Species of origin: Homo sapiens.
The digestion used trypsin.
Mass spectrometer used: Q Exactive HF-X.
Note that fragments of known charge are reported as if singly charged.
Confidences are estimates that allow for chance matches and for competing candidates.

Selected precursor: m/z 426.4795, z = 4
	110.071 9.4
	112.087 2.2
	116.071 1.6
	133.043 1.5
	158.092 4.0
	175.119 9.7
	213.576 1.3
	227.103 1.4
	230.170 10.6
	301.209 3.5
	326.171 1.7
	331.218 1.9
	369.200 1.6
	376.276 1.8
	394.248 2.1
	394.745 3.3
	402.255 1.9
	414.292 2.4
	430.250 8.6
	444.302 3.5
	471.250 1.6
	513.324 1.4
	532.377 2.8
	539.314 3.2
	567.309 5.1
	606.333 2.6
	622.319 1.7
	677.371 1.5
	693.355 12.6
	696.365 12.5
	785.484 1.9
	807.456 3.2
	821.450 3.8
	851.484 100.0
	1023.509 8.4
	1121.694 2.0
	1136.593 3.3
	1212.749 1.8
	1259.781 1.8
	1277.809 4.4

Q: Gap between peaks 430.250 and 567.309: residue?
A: The residue matching the gap of 137.059 is histidine (H), residue mass 137.059.

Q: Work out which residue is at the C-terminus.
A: R = arginine.

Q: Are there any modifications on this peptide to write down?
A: Yes (a TMT 6/10/11-plex tag on the N-terminus, carbamidomethylation on C8 and a TMT 6/10/11-plex tag on K9).

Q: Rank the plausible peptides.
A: (+229.16)-AEHISDEC(+57.02)K(+229.16)R (0.99)

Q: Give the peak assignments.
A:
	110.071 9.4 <imm H>
	112.087 2.2 <imm R-NH3>
	116.071 1.6 <?>
	133.043 1.5 <imm C(cam)>
	158.092 4.0 <y1-NH3>
	175.119 9.7 <y1>
	213.576 1.3 <?>
	227.103 1.4 <?>
	230.170 10.6 <intact tag>
	301.209 3.5 <b1>
	326.171 1.7 <?>
	331.218 1.9 <?>
	369.200 1.6 <?>
	376.276 1.8 <?>
	394.248 2.1 <?>
	394.745 3.3 <?>
	402.255 1.9 <a2>
	414.292 2.4 <?>
	430.250 8.6 <b2>
	444.302 3.5 <?>
	471.250 1.6 <?>
	513.324 1.4 <?>
	532.377 2.8 <y2>
	539.314 3.2 <a3>
	567.309 5.1 <b3>
	606.333 2.6 <?>
	622.319 1.7 <?>
	677.371 1.5 <?>
	693.355 12.6 <?>
	696.365 12.5 <?>
	785.484 1.9 <?>
	807.456 3.2 <?>
	821.450 3.8 <y4>
	851.484 100.0 <?>
	1023.509 8.4 <y6>
	1121.694 2.0 <?>
	1136.593 3.3 <y7>
	1212.749 1.8 <?>
	1259.781 1.8 <?>
	1277.809 4.4 <?>